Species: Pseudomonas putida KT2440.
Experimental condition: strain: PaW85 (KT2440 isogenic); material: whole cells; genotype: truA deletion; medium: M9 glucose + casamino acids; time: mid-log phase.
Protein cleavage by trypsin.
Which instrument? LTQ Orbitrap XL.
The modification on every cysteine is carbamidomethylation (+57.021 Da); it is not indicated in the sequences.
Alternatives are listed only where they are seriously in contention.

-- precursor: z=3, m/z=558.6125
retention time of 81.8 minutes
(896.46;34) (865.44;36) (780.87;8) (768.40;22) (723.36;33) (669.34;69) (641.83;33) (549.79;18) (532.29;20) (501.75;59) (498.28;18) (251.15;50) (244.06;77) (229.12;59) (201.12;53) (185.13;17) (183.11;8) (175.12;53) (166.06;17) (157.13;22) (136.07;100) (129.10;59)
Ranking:
1. IDYGTEVQVHTAQGR, probability 0.99
Mods: none
Molecular formula: C71H112N22O25
Theoretical neutral mass: 1672.8169 Da
Error: -0.7 ppm
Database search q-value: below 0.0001
Source protein: Oxidoreductase (PP_5273, Q88CA8)
Location: 214-228
Species: Pseudomonas putida
Annotation:
(896.46;34)[y8] (865.44;36)[none] (780.87;8)[y14++] (768.40;22)[y7] (723.36;33)[y13++] (669.34;69)[y6] (641.83;33)[y12++] (549.79;18)[none] (532.29;20)[y5] (501.75;59)[none] (498.28;18)[y9++] (251.15;50)[none] (244.06;77)[none] (229.12;59)[b2] (201.12;53)[a2] (185.13;17)[none] (183.11;8)[none] (175.12;53)[y1] (166.06;17)[none] (157.13;22)[none] (136.07;100)[immonium Y] (129.10;59)[none]